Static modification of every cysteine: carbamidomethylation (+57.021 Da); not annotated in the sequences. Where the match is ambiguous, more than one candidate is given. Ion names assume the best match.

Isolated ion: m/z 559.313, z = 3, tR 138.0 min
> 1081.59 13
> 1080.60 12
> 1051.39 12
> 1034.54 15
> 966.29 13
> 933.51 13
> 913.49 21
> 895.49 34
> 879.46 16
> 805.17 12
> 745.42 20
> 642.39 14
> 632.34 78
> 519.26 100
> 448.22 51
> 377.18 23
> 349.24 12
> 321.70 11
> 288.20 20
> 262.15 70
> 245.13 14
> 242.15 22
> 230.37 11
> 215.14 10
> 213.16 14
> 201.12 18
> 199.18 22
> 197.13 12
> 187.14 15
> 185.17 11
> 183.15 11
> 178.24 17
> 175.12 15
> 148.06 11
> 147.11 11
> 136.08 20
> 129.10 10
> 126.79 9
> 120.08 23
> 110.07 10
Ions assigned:
  175.12 y1+ +R
  262.15 y2+ +S
  377.18 y3+ +D
  448.22 y4+ +A
  519.26 y5+ +A
  632.34 y6+ +I
  745.42 y7+ +L
  933.51 y9+ +ST
  242.15 b3+ +LGA
  642.39 b7+
  245.13 y2-NH3+
  187.14 int. LT-CO
  197.13 int. LT-H2O
  201.12 int. SL
  215.14 int. LT
Rank 1: LGASSLLTSTLIAADSR
How sure: almost certain, 99%
Not ruled out: n/a
Modified residues: none
Theoretical neutral mass: 1674.9152 Da
Intensity explained: 56%
Cleavages seen: 10 of 16
Protein match: Signal recognition particle subunit SRP72 (srpa-72, P91240)
Measured neutral mass: 1674.917 Da

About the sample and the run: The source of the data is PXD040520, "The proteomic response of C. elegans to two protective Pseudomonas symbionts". Sample organism: Caenorhabditis elegans. Recorded for this sample: material: whole body; genotype: wild type; treatment: Pseudomonas lurida MYb11; time: 12 h post L4 (young adult); medium: peptone-free medium plates. The digest was prepared with trypsin. MS2 spectra: HCD, acquired on Orbitrap Fusion Lumos.